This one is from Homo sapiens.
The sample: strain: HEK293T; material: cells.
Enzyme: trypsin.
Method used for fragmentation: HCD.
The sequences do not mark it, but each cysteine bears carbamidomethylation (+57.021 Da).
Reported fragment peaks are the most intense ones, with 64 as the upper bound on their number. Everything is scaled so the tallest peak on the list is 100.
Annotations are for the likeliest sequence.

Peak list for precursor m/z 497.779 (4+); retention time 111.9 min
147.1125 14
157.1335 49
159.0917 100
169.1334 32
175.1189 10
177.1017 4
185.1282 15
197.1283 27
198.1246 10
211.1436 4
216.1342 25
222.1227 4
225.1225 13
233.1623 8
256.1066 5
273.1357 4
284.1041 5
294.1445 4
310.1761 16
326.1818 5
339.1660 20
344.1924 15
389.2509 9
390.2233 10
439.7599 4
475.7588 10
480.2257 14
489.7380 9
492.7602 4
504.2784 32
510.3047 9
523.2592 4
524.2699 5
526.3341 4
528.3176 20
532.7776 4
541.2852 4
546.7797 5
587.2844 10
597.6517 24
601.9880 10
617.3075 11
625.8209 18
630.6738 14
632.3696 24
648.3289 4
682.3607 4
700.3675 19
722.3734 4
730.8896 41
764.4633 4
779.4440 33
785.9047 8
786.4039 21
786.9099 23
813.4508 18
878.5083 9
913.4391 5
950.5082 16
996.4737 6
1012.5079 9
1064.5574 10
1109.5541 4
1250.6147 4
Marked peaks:
147.1125 → y_1
310.1761 → y_2
587.2844 → y_4
294.1445 → y_4++
700.3675 → y_5
813.4508 → y_6
950.5082 → y_7
475.7588 → y_7++
1064.5574 → y_8
532.7776 → y_8++
1250.6147 → y_9
625.8209 → y_9++
682.3607 → y_10++
730.8896 → y_11++
601.9880 → y_14+++
185.1282 → b_2
528.3176 → b_5
524.2699 → y_8-NH3++
617.3075 → y_9-NH3++
722.3734 → y_11-NH3++
786.4039 → y_12-NH3++
510.3047 → b_5-H2O
157.1335 → a_2
198.1246 → internal SK-H2O
211.1436 → internal PL
216.1342 → internal SK
326.1818 → internal SKQ-H2O
344.1924 → internal SKQ
504.2784 → internal LLNY
648.3289 → internal PLWNH
159.0917 → imm. W
786.9099 → y_12-NH3++ M+1
Plausible peptides:
* ALSKQPLWNHLLNYYK, confident
Monoisotopic mass: 1987.0680 Da; Protein match: Regulator of nonsense transcripts 1 (UPF1, Q92900); Neutral mass: 1987.087 Da; Stretches of unproven order: A1-L2, S3-Q5, N13-Y14